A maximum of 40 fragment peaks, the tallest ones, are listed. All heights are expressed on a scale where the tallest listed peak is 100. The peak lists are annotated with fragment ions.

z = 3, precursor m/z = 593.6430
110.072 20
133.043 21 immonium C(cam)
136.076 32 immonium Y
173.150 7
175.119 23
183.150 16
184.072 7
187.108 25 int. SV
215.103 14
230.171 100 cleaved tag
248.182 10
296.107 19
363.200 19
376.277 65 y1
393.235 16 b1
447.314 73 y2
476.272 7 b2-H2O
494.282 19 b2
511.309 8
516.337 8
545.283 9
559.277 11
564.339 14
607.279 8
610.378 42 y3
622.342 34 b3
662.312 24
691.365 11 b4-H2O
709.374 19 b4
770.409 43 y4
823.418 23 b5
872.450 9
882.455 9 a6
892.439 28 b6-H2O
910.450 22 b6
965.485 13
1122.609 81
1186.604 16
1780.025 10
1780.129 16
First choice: [+229.1629]-YTQSNSVC[+57.0215]YAK[+229.1629] (0.99)
Calculated monoisotopic mass: 1777.9075 Da
Cleavages seen: 10 of 10
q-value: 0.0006
From protein: Bifunctional purine biosynthesis protein ATIC (ATIC, P31939)
Protein's organism: Homo sapiens
Observed mass: 1777.907 Da
Order taken from the database: none

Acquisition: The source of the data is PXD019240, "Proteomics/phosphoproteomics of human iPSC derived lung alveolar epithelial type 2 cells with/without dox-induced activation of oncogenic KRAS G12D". Organism of origin: Homo sapiens. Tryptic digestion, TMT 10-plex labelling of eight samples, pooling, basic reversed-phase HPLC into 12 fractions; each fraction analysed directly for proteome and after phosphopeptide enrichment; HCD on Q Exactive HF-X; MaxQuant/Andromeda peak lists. The sample: strain: iPSC line with NKX2-1 GFP and SFTPC tdTomato reporters; material: iPSC-derived alveolar epithelial type 2 cells; genotype: doxycycline-inducible KRAS G12D in AAVS1; extract: whole proteome; tmt mix: doxycycline vs vehicle. Proteolysis: trypsin. The mass spectrometer used for acquisition was Q Exactive HF-X. Fragments with a clear isotope pattern were recalculated as singly charged ions.